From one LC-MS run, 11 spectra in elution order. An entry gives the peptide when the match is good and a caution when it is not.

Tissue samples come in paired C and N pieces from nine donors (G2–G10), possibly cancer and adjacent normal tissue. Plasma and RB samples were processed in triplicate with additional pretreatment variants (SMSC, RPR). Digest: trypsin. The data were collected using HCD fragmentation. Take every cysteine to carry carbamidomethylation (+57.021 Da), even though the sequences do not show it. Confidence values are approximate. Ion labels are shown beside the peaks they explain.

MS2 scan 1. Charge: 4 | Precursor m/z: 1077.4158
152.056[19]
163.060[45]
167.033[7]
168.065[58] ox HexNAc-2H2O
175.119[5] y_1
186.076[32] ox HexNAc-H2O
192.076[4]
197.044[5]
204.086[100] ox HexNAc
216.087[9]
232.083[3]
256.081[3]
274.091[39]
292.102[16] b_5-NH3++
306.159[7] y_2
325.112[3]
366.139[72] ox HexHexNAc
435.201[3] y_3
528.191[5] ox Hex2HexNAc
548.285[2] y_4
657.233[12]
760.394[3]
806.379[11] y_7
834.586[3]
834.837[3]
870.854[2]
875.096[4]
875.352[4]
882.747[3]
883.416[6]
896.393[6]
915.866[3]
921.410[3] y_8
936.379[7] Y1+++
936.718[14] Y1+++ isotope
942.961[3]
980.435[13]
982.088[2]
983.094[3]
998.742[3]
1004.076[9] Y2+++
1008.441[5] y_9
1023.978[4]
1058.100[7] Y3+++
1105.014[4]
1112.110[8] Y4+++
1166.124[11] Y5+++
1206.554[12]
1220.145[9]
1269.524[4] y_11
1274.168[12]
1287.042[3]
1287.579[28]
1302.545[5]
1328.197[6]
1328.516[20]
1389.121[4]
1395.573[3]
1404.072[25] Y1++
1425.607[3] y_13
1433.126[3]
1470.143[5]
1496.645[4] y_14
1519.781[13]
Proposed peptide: HSNCTHQQDAGVTCSDGSNLEMR with an N-glycan of about 1703 Da, composition not settled (probable, 90%)

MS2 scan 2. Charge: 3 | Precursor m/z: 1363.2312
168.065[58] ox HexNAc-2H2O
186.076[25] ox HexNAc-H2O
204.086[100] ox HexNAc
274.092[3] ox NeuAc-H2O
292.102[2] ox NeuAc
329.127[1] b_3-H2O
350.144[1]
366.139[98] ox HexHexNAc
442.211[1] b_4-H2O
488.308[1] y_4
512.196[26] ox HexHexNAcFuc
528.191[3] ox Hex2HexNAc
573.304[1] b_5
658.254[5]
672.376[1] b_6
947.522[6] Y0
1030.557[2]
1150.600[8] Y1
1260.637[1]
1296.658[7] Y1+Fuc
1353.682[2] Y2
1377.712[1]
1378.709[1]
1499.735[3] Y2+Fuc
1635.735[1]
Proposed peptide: NMTLLVEK carrying about 3139 Da of N-glycan of unsettled composition, taking the precursor as the M+1 isotope peak (probable, 90%)

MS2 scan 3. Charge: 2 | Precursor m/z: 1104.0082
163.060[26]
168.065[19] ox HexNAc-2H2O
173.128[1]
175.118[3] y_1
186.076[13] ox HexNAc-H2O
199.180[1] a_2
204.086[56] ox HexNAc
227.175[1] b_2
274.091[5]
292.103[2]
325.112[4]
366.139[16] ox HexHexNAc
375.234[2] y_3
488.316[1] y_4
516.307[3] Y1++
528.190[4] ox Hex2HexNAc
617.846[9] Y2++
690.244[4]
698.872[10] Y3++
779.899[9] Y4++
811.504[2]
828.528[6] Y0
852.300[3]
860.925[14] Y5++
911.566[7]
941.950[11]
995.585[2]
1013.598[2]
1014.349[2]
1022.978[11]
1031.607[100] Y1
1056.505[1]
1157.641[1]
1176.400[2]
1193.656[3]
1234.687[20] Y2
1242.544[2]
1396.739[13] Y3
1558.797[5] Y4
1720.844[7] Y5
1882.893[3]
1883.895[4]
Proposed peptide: LLNLTVR carrying about 1378 Da of N-glycan of unsettled composition (probable, 90%)

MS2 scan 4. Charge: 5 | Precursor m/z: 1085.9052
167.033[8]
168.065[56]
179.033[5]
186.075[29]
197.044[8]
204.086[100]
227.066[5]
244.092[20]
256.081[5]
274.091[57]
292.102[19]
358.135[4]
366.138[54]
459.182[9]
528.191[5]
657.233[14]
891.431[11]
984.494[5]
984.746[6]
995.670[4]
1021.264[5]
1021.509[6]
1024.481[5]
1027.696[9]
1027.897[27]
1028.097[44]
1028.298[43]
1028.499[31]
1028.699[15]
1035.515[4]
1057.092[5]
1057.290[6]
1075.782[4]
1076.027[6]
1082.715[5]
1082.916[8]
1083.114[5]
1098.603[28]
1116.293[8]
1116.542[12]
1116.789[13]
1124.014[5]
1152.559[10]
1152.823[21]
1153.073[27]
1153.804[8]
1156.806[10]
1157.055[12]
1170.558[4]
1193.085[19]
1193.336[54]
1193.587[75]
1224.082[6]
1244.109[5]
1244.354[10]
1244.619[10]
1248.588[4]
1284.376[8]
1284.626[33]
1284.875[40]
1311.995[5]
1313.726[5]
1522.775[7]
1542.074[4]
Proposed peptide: no reliable match

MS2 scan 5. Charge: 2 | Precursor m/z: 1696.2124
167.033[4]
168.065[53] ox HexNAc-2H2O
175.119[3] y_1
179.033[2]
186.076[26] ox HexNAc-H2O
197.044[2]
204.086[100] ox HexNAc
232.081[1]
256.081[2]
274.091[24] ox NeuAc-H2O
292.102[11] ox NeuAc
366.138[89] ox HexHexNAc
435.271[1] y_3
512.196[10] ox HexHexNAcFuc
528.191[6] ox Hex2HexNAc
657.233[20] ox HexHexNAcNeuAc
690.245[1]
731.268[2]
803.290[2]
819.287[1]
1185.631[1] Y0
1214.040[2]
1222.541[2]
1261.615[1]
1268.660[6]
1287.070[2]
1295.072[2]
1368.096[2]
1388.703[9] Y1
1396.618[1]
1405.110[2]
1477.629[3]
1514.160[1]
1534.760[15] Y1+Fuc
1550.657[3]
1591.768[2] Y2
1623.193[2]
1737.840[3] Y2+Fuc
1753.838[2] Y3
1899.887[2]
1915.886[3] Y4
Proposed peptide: SYNVTSVLFR, glycosylated (about 2206 Da of glycan, composition uncertain) (probable, 90%)

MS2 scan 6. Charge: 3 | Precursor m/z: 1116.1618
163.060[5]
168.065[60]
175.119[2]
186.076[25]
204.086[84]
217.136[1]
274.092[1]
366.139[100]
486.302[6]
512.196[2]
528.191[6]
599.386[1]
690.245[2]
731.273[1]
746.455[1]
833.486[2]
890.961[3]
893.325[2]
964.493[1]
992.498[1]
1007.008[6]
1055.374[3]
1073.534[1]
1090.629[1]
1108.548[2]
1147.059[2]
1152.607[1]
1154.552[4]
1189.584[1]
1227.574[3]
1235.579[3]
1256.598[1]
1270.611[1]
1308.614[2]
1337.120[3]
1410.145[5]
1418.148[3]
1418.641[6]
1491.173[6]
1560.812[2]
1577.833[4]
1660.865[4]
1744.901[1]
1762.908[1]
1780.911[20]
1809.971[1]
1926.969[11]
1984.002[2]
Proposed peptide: not identified

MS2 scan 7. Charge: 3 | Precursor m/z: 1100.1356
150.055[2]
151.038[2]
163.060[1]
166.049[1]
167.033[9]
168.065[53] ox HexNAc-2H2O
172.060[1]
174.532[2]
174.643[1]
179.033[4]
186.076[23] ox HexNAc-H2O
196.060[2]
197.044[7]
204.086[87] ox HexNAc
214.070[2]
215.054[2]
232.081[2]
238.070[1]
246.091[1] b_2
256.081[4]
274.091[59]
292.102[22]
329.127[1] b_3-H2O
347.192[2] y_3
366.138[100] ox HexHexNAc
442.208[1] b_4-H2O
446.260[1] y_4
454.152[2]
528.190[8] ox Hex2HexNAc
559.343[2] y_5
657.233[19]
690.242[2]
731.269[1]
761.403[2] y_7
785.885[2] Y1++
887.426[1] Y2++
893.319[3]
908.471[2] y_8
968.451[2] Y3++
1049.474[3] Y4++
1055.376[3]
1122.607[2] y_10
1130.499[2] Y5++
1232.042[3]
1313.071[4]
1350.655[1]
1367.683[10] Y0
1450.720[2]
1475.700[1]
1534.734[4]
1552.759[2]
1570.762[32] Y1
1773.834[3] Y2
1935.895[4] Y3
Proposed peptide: NMTLFSDLVAEK carrying about 1931 Da of N-glycan of unsettled composition (probable, 90%)

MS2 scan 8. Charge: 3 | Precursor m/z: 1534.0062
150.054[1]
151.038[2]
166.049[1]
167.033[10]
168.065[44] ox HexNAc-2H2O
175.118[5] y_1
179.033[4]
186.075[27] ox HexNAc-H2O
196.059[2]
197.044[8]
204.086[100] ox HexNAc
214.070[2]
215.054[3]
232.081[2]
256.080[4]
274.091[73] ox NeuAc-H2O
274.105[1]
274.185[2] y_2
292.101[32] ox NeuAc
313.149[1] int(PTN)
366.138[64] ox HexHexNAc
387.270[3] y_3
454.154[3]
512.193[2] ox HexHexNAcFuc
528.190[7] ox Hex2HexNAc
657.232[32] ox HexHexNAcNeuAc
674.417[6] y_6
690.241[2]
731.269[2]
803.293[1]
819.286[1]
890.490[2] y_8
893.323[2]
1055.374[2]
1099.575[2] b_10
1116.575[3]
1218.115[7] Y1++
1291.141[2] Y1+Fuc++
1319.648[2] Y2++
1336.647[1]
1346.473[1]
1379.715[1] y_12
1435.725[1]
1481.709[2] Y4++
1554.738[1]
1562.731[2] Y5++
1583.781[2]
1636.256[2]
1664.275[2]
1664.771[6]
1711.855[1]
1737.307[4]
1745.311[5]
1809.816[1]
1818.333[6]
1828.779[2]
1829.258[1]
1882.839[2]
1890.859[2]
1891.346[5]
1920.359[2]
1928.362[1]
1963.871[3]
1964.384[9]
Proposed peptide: LDAPTNLQFVNETDSTVLVR carrying about 2368 Da of N-glycan of unsettled composition (probable, 90%)

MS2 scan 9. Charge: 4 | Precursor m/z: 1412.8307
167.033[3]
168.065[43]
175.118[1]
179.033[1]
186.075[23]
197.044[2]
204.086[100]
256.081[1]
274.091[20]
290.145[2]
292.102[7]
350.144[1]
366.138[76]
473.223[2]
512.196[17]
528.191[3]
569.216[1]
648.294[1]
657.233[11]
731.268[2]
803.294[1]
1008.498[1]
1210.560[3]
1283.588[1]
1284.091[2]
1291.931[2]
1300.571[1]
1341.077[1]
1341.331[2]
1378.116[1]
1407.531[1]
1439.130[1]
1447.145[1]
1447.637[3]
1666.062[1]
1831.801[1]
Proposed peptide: unassigned

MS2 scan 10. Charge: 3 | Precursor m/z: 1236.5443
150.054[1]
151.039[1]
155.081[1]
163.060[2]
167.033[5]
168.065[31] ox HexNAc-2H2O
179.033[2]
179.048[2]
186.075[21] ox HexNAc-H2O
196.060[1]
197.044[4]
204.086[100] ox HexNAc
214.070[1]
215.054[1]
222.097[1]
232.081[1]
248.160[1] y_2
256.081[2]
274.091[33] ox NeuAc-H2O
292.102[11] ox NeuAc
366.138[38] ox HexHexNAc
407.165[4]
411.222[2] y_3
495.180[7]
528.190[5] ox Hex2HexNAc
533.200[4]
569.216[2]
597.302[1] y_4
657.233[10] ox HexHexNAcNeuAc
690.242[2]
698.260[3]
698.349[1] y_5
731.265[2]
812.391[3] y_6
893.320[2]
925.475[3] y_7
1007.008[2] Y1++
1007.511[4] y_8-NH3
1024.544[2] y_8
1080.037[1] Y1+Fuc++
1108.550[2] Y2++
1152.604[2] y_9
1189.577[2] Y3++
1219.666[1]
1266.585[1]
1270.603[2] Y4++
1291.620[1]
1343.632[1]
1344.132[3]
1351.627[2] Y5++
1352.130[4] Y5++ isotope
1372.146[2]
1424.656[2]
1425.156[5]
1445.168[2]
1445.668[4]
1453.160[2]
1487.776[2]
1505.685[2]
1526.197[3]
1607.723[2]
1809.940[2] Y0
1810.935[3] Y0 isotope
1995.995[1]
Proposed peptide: LN(HexNAc4Hex4Fuc1NeuAc1)DTTLQVLNTWYTK (probable, 90%)

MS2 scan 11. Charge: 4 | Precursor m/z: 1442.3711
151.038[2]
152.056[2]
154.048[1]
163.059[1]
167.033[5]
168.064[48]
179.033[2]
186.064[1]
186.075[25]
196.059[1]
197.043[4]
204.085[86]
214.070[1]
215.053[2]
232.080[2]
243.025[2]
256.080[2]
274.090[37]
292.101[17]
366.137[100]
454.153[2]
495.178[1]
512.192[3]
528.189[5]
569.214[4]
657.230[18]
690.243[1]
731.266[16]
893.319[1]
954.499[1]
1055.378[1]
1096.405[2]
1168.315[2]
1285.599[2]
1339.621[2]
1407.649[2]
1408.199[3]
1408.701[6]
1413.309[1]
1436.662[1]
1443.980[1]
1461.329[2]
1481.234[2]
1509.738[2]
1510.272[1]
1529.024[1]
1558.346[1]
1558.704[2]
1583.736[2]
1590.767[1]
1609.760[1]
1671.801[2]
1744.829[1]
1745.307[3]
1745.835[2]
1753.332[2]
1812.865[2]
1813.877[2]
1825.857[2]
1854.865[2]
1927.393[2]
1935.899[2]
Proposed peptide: unknown